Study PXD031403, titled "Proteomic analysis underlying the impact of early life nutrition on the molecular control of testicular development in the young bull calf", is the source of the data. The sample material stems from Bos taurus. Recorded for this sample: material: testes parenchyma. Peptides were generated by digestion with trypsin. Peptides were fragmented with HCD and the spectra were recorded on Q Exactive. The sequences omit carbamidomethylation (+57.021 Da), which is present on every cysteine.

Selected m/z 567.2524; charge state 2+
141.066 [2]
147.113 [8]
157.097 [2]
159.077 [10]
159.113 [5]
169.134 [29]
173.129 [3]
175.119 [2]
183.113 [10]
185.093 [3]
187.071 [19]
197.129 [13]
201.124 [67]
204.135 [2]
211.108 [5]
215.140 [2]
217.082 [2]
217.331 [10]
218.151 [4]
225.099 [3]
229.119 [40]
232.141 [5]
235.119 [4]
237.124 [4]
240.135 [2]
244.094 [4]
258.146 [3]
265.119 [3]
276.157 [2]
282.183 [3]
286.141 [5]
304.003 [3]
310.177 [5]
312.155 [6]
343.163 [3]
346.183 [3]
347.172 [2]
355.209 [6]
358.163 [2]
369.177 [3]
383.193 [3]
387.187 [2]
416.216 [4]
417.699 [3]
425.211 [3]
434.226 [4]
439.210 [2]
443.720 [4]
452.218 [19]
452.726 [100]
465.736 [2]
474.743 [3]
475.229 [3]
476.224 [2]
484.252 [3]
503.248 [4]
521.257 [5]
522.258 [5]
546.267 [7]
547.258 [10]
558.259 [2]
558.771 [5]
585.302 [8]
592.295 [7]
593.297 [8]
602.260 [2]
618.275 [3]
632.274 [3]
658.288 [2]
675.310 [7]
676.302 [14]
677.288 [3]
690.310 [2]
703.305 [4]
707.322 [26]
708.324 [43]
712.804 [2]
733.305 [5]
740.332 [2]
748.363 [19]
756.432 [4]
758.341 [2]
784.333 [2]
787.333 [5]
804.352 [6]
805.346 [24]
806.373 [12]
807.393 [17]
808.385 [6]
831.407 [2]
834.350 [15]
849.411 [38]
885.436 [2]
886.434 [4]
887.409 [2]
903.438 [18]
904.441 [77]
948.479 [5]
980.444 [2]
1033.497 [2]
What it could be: {"ADITDDSPDGK": "90%"}
Mods: none
Formula: C45H72N12O22
Calculated mass: 1132.4884 Da
Precursor mass error: +1.6 ppm
Matched intensity: 8%
Protein: Microtubule associated protein 1A (MAP1A, A0A3Q1M9Z4)
Position in protein: 1509-1519
Protein's organism: Bos taurus
Order not fixed by the main ion series: A1-D2, P8-D9
Peak assignments:
mz,ion
147.11,y(1)
159.08,a(2)
187.07,b(2)
204.14,y(2)
383.19,b(4)-H2O
416.22,y(4)
503.25,y(5)
618.28,y(6)
733.31,y(7)
834.35,y(8)
Probable co-eluting peptide: DAVTYTEHAK, charge 2, m/z 567.77; its peaks: y(2) 218.15, b(3) 286.14, y(3) 355.21, b(4) 387.19, y(4) 484.25, y(5) 585.30, y(6) 748.36, y(7) 849.41, y(8) 948.48